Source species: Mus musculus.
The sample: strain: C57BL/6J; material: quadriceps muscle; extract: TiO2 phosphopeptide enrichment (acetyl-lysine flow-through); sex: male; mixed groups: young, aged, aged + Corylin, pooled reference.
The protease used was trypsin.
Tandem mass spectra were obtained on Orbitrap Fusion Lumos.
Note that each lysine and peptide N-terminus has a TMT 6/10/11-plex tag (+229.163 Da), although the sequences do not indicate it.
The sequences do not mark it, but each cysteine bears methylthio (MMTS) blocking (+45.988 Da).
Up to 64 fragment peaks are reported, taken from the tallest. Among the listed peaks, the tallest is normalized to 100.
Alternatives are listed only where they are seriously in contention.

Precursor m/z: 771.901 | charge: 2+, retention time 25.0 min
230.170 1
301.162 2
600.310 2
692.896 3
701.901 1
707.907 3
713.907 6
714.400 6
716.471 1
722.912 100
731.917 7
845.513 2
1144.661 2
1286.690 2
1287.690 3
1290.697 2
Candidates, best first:
1) KEELGEGS[+79.9663]R (prob. 55%)
Precursor neutral mass: 1541.787 Da
Peaks accounted for: 230.17 whole tag | 301.16 y3-H3PO4+ | 600.31 y6-H3PO4+ | 716.47 b2+ | 722.91 parent-H3PO4++ | 845.51 b3+ | 1144.66 b6+